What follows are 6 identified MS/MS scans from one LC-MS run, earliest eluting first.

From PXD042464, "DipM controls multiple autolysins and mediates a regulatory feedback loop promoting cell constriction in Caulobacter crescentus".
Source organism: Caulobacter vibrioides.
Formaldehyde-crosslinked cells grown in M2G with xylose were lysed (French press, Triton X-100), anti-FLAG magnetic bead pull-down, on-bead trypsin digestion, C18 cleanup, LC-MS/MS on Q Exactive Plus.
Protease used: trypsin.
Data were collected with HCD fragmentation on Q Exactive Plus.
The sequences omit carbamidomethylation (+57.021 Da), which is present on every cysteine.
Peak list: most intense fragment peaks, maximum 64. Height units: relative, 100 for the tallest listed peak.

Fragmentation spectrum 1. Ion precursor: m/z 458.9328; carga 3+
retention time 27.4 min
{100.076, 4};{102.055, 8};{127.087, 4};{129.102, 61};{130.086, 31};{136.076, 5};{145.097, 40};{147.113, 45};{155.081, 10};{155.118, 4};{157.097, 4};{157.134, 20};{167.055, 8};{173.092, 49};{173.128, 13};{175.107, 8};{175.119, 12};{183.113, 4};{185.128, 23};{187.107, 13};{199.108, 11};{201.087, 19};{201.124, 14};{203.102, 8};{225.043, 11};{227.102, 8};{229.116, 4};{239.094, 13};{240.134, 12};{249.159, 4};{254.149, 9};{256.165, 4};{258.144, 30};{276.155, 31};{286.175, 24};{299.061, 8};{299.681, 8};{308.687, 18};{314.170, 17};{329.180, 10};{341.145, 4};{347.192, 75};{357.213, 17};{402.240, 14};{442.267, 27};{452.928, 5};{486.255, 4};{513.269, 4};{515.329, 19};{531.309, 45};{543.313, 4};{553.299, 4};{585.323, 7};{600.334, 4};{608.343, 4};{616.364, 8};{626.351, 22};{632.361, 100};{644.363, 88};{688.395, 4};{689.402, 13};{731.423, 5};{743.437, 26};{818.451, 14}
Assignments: Imm-E 102.06, y1-H2O 129.10, y1-NH3 130.09, int TA-CO 145.10, y1 147.11, int TA-H2O 155.08, b3-H2O++ 157.10, int AI-CO 157.13, int TA 173.09, int VT-CO 173.13, a2 175.11, int VT-H2O 183.11, int AI 185.13, int AE 201.09, int VT 201.12, b2 203.10, int AIA 256.17, y2-H2O 258.14, y2 276.16, int TAI 286.18, b3-NH3 314.17, y3-H2O 329.18, y3 347.19, y7-H2O++ 357.21, b4 402.24, y4-H2O 442.27, precursor-H2O+++ 452.93, b5-H2O 513.27, y5 531.31, a6 616.36, b6-H2O 626.35, y6 632.36, b6 644.36, y7 731.42, b7 743.44
Leading candidate: TTKAELVTAIAEK (high, 99%)
Theoretical neutral mass: 1373.7766 Da
Cleavages seen: 8 of 12

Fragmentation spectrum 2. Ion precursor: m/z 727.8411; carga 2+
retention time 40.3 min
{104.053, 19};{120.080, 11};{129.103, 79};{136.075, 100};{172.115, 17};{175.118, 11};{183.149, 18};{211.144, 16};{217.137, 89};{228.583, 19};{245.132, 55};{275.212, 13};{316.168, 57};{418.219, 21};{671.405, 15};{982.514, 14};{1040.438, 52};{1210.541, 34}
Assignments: Imm-M 104.05, Imm-Y 136.08, y1 175.12, a2 217.14, b2 245.13, b3 316.17, y3 418.22, y8 1040.44, y10 1210.54
Leading candidate: MIAVYQDTDGWR (fairly high, 90%)
Theoretical neutral mass: 1453.6660 Da
Cleavages seen: 5 of 11

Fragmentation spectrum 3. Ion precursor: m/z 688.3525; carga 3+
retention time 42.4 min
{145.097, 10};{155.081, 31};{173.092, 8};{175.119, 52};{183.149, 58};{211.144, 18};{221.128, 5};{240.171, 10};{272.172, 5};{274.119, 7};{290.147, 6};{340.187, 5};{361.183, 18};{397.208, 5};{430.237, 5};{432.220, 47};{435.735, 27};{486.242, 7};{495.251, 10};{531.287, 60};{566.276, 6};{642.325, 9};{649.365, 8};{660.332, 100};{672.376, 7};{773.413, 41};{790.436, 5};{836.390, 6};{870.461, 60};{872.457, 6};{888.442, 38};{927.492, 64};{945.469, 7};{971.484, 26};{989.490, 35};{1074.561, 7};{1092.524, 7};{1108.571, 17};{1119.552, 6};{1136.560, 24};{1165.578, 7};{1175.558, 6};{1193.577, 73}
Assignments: a2 145.10, b2-H2O 155.08, b2 173.09, y1 175.12, int PI-CO 183.15, int PI 211.14, y2 290.15, int PIE 340.19, y3 361.18, int GPIE 397.21, b4 430.24, y4 432.22, y8++ 435.74, b9-H2O++ 486.24, b9++ 495.25, y5 531.29, y6-H2O 642.33, y6 660.33, b7 773.41, y8 870.46, b8 888.44, y9 927.49, b9-H2O 971.48, b9 989.49, y10 1074.56, b10 1136.56, a11 1165.58, b11-H2O 1175.56, b11 1193.58
Leading candidate: TATRIETDTFGPIEVAADR (high, 99%)
Theoretical neutral mass: 2062.0331 Da
Cleavages seen: 13 of 18

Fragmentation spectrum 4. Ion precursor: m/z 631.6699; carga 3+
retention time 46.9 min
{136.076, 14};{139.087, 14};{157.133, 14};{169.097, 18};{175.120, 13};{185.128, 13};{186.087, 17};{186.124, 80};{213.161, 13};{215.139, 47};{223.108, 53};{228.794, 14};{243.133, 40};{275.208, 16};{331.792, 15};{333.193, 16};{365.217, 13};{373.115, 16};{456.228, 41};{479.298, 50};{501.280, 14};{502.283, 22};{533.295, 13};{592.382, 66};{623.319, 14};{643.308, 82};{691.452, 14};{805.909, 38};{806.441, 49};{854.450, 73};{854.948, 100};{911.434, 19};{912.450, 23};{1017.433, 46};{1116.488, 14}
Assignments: Imm-Y 136.08, b2-NH3 169.10, b2 186.12, y2 275.21, int GFK 333.19, int PPGL 365.22, y4 479.30, y9++ 533.30, y5 592.38, int PPGLYD 643.31, y6 691.45, y14++ 805.91, y15++ 854.45, y15++ isotope 854.95
Leading candidate: GKPPGLYDMQDVLGFKK (fairly high, 90%)
Theoretical neutral mass: 1891.9866 Da
Cleavages seen: 7 of 16

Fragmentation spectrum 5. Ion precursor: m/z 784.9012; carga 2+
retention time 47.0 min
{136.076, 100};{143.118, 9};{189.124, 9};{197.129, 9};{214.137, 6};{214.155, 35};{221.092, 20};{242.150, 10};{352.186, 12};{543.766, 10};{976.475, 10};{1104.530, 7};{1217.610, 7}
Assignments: Imm-Y 136.08, y2 189.12, a2 214.16, int YG 221.09, b2 242.15, y3 352.19, b11-H2O++ 543.77, b9 976.48, b11 1104.53, b12 1217.61
Leading candidate: QIAGKDAEYAGLYGL (fairly high, 90%)
Theoretical neutral mass: 1567.7882 Da
Cleavages seen: 5 of 14

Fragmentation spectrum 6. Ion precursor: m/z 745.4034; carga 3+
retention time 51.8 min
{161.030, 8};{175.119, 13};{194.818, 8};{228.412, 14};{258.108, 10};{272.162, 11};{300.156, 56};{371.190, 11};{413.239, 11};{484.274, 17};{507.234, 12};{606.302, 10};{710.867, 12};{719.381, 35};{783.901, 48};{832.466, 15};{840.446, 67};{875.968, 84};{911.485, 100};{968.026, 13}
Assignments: y1 175.12, int EQ 258.11, a3 272.16, b3 300.16, int LEQ 371.19, b4 413.24, b5 484.27, y14-NH3++ 710.87, y14++ 719.38, y15++ 783.90, y16++ 840.45, y17++ 875.97, y18++ 911.49, y19++ 968.03
Leading candidate: ADLLAALEQNEASAPAARPGLR (fairly high, 90%)
Theoretical neutral mass: 2233.1815 Da
Cleavages seen: 7 of 21